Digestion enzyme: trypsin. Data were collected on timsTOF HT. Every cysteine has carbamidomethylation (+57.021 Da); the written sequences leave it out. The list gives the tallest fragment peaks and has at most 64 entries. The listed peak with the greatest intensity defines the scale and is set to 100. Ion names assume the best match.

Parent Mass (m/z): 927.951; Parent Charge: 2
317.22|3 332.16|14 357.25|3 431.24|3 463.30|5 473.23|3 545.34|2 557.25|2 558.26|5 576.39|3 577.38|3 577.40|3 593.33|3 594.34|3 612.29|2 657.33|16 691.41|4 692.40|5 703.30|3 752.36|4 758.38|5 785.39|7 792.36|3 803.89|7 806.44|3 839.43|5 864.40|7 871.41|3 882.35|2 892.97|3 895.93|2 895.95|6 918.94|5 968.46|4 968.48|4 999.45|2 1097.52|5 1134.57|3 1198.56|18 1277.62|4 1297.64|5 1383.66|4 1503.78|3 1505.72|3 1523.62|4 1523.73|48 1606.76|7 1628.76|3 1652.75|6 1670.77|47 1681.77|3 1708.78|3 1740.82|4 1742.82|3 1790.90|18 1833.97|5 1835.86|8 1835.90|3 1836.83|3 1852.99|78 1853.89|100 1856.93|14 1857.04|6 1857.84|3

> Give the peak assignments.
317.22 = y3 +GLK | 545.34 = y5 +LD | 692.40 = y6 +F | 839.43 = y7 +M(+15.99) | 968.48 = y8 +E | 1097.52 = y9 +E | 1198.56 = y10 +T | 1297.64 = y11 +V | 1523.73 = y13 +PE | 1670.77 = y14 +M(+15.99) | 871.41 = y15^2 +A | 332.16 = b3 +LAM(+15.99) | 558.26 = b5 +PE | 657.33 = b6 +V | 758.38 = b7 +T | 1708.78 = b15 | 1134.57 = y10-64 | 1505.72 = y13-18 | 1606.76 = y14-64 | 1652.75 = y14-18 | 593.33 = b6-64 | 895.95 = precursor-64^2 | 918.94 = precursor-18^2

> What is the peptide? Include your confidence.
LAM(+15.99)PEVTEEM(+15.99)FLDGLK
How sure: firm, 99%
Looks chimeric with: HVILLDDEGNEFILPK (2+), giving 463.30 = b4 | 576.39 = b5 | 691.41 = b6 | 806.44 = b7